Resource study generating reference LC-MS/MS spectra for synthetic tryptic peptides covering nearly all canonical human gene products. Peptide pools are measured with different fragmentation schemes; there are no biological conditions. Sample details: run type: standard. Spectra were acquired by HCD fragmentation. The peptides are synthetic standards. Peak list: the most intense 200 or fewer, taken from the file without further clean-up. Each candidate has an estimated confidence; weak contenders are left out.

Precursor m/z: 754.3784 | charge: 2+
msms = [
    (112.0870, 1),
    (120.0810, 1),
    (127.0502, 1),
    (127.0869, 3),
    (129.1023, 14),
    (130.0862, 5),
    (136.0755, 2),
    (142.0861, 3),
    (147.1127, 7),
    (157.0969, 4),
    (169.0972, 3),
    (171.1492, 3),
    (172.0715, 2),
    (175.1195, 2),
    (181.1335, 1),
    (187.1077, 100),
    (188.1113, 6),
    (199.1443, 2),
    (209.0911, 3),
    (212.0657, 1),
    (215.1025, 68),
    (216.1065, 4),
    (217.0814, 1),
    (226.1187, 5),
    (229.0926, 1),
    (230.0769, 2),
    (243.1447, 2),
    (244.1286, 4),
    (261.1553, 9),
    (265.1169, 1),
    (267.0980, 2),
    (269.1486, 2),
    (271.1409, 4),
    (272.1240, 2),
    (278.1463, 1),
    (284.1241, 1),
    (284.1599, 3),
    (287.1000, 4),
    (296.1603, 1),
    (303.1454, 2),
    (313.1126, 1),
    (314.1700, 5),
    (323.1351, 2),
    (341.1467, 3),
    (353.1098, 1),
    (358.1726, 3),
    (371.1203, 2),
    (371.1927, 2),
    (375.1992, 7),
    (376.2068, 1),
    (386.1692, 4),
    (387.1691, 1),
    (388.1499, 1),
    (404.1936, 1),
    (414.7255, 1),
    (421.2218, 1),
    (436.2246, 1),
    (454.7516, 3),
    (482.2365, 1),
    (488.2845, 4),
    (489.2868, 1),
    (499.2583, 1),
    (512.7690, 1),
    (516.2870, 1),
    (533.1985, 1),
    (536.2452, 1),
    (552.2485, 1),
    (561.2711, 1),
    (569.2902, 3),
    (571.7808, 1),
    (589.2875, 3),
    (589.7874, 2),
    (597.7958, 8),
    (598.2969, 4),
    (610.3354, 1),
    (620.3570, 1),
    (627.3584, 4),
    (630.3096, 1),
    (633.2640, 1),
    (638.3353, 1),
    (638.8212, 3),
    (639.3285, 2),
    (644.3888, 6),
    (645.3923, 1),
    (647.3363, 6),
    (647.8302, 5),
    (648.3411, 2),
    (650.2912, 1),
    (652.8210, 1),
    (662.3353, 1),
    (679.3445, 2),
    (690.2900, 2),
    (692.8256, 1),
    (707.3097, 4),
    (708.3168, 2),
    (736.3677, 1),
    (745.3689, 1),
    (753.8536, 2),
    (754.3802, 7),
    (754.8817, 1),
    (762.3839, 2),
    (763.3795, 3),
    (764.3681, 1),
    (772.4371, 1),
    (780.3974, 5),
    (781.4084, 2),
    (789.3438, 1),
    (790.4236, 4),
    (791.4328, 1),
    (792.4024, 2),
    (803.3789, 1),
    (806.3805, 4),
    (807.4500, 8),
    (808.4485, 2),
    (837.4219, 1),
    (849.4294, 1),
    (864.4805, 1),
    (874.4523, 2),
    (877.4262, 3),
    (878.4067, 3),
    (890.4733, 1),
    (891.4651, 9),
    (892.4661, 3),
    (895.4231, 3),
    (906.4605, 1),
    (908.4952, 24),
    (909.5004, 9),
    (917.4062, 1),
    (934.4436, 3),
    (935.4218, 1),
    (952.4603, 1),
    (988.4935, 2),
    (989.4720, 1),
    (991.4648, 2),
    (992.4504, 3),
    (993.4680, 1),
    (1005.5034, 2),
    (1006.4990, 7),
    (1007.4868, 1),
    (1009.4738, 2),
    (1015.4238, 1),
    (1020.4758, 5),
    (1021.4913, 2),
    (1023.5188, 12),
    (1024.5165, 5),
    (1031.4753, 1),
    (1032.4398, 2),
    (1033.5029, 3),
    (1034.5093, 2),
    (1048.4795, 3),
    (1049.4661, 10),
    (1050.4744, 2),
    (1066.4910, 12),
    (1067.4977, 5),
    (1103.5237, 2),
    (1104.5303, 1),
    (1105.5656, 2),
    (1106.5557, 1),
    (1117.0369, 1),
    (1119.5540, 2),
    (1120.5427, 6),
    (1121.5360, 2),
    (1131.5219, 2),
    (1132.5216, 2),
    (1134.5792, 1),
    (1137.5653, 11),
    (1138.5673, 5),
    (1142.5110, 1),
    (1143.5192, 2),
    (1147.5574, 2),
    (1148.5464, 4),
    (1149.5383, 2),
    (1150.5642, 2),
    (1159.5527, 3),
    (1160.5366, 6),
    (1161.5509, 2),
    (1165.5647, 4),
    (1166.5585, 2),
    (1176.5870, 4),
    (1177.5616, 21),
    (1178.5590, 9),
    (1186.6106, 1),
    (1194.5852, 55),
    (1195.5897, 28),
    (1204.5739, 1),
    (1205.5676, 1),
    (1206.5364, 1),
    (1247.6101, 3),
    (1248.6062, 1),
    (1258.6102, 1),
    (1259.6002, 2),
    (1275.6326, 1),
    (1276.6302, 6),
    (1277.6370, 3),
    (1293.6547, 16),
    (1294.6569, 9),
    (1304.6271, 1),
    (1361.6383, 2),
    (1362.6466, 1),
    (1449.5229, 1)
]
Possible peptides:
- DVVGNDTYRINNK - confident, 99%
Modifications: none
Elemental formula: C63H102N20O23
Theoretical neutral mass: 1506.7427 Da
Error: -0.3 ppm
Share of listed intensity explained: 71%
Neutral mass: 1506.742 Da
Order not shown by the fragments: D1-V2
Explained peaks: 147.1127 [y1]; 261.1553 [y2]; 375.1992 [y3]; 488.2845 [y4]; 644.3888 [y5]; 807.4500 [y6]; 908.4952 [y7]; 454.7516 [y7^2+]; 1023.5188 [y8]; 1137.5653 [y9]; 569.2902 [y9^2+]; 1194.5852 [y10]; 597.7958 [y10^2+]; 1293.6547 [y11]; 647.3363 [y11^2+]; 215.1025 [b2]; 314.1700 [b3]; 371.1927 [b4]; 1020.4758 [b9]; 1247.6101 [b11]; 1361.6383 [b12]; 129.1023 [y1-H2O]; 130.0862 [y1-NH3]; 243.1447 [y2-H2O]; 244.1286 [y2-NH3]; 358.1726 [y3-NH3]; 627.3584 [y5-NH3]; 790.4236 [y6-NH3]; 890.4733 [y7-H2O]; 891.4651 [y7-NH3]; 1005.5034 [y8-H2O]; 1006.4990 [y8-NH3]; 1119.5540 [y9-H2O]; 1120.5427 [y9-NH3]; 1176.5870 [y10-H2O]; 1177.5616 [y10-NH3]; 589.2875 [y10-NH3^2+]; 1275.6326 [y11-H2O]; 1276.6302 [y11-NH3]; 638.8212 [y11-NH3^2+]; 296.1603 [b3-H2O]; 187.1077 [a2]; 745.3689 [precursor-H2O^2+]; 754.3802 [precursor^2+]; 157.0969 [int VG]; 171.1492 [int VV-CO]; 172.0715 [int GN]; 199.1443 [int VV]; 217.0814 [int DT]; 229.0926 [int NN]; 230.0769 [int ND]; 265.1169 [int TY]; 271.1409 [int VGN]; 287.1000 [int GND]; 386.1692 [int VGND]; 421.2218 [int TYR]; 536.2452 [int DTYR]; 112.0870 [R-NH3 immonium]; 136.0755 [Y immonium]; 188.1113 [a2 isotope]; 216.1065 [b2 isotope]; 387.1691 [int VGND isotope]; 489.2868 [y4 isotope]; 589.7874 [y10-NH3^2+ isotope]; 598.2969 [y10^2+ isotope]; 639.3285 [y11-NH3^2+ isotope]; 645.3923 [y5 isotope]; 754.8817 [precursor^2+ isotope]; 791.4328 [y6-NH3 isotope]; 808.4485 [y6 isotope]; 892.4661 [y7-NH3 isotope]; 909.5004 [y7 isotope]; 1024.5165 [y8 isotope]; 1138.5673 [y9 isotope]; 1178.5590 [y10-NH3 isotope]; 1195.5897 [y10 isotope]; 1248.6062 [b11 isotope]; 1277.6370 [y11-NH3 isotope]; 1294.6569 [y11 isotope]; 1362.6466 [b12 isotope]